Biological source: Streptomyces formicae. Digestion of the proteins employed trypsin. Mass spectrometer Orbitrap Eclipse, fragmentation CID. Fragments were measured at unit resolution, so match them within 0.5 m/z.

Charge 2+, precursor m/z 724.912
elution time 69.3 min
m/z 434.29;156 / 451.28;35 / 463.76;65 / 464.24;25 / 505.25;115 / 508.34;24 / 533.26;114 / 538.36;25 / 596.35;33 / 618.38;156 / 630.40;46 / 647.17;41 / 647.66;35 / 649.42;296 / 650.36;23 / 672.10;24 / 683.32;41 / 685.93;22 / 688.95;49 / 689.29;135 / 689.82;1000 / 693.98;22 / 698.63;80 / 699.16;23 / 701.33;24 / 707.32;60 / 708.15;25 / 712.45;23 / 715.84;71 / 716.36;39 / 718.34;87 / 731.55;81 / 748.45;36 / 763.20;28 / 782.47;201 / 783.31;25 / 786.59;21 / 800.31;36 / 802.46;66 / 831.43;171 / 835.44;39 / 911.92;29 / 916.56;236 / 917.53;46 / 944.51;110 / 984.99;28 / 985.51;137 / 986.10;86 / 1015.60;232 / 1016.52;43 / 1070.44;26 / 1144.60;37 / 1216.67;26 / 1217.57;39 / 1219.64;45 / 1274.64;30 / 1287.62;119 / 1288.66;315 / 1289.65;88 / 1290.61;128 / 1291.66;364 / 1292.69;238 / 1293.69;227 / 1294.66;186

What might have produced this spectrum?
{"(tmtpro)-EAILANPGFGR": "high, 99%"}

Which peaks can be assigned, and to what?
ion	m/z
y(5)	533.26
y(7)	718.34
y(8)	831.43
y(9)	944.51
y(10)	1015.60
y(10) 2+	508.34
b(1)	434.29
b(2)	505.25
b(3)	618.38
b(4)	731.55
b(5)	802.46
b(6)	916.56
b(9)	1217.57
b(10)	1274.64
y(7)-NH3	701.33
b(6) isotope	917.53
y(10) isotope	1016.52

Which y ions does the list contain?
y5, y7, y8, y9 and y10.

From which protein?
Branched-chain-amino-acid aminotransferase (KY5_5691, A0A291QG77), residues 22 to 32.